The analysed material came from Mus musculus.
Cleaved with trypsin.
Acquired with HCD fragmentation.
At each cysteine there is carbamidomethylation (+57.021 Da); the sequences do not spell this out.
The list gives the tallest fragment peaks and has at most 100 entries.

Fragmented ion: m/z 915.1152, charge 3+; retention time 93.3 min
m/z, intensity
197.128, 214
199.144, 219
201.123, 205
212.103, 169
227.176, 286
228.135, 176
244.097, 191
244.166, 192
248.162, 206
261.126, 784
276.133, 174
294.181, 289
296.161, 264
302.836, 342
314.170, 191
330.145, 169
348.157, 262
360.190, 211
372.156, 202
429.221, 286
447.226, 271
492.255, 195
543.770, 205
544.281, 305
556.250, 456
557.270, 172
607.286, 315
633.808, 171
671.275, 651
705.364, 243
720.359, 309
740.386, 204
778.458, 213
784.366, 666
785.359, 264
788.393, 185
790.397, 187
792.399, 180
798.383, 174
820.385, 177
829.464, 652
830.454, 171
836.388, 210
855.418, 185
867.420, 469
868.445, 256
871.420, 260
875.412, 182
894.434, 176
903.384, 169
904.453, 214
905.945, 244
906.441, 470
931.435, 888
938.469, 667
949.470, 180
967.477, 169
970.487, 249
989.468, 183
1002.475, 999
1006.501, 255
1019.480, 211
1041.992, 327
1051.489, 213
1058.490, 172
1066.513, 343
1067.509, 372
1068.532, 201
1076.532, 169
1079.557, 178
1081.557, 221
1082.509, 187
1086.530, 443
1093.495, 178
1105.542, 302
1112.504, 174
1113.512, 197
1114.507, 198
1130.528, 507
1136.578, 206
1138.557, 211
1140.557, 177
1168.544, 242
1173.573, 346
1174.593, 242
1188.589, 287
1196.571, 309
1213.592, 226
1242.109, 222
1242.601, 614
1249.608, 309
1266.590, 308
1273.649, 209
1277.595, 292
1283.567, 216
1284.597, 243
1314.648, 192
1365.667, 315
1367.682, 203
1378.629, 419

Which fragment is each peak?
197.128,b2-CH4SO
261.126,b2
314.170,internal VVD
330.145,b3-H2O
348.157,b3
429.221,b4-H2O
447.226,b4
492.255,y4-CH4SO
556.250,y4
633.808,b12^2+
671.275,y5
784.366,y6
798.383,b15-H2O^2+
871.420,b16^2+
931.435,y7
938.469,y8-CH4SO
1002.475,y8
1041.992,y18^2+
1112.504,y9-H2O
1113.512,y9-NH3
1114.507,y9-NH3 isotope
1130.528,y9
1140.557,y20-NH3^2+
1213.592,y10-CH4SO
1242.109,y22^2+
1242.601,y22^2+ isotope
1249.608,b12-NH3
1266.590,b12
1277.595,y10
1314.648,y11-CH4SO
1365.667,b13
1378.629,y11

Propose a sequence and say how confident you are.
1. IM[Oxidation]SVVDPNHSGLVTFQAFIDFM[Oxidation]SR: 99%

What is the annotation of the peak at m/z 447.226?
The identity of the m/z 447.226 peak is b4: the first 4 residues (IMSV), charge 1+.

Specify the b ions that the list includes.
b2, b3, b4, b12, b13 and b16.

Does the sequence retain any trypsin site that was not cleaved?
None were missed.